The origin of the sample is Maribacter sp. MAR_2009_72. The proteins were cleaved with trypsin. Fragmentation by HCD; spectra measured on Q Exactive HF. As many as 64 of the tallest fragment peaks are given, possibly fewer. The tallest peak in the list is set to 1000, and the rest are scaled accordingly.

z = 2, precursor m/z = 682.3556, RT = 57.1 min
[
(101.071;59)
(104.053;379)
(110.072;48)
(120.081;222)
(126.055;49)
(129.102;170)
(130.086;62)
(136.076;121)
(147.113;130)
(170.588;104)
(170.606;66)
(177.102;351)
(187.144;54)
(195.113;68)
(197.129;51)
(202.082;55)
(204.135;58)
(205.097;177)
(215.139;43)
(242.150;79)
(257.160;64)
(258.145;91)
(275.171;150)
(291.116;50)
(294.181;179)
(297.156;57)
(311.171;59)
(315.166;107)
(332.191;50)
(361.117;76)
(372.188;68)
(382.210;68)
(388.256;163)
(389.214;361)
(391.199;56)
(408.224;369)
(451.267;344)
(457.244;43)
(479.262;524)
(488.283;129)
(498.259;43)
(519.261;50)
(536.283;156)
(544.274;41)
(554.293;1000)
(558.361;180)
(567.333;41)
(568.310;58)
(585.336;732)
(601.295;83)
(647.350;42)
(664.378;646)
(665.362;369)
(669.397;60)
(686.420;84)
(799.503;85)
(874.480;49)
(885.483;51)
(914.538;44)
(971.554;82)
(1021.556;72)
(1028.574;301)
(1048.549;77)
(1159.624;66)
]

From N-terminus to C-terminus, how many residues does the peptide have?
Length: 13 residues.

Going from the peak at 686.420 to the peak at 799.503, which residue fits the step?
The gap equals 113.083 and corresponds to leucine or isoleucine (L/I), which has a residue mass of 113.084.

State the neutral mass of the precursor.
With 1.00728 as the proton mass, (m/z − 1.00728) × 2 = 1362.697 Da.

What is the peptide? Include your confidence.
GFMGGDIQGIIQK, 99%

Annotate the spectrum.
147.11 y1, 275.17 y2, 388.26 y3, 558.36 y5, 686.42 y6, 799.50 y7, 914.54 y8, 971.55 y9, 1028.57 y10, 1159.62 y11, 205.10 b2, 129.10 y1-H2O, 130.09 y1-NH3, 257.16 y2-H2O, 258.15 y2-NH3, 669.40 y6-NH3, 177.10 a2, 361.12 internal-MGGD, 101.07 Q immonium, 104.05 M immonium, 120.08 F immonium

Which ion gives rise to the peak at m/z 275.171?
m/z 275.171, ion y2, the last 2 residues (QK), charge 1+.

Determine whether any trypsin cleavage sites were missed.
Zero.

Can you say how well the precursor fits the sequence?
The mass error is +0.1 ppm, as the calculated m/z is 682.3556.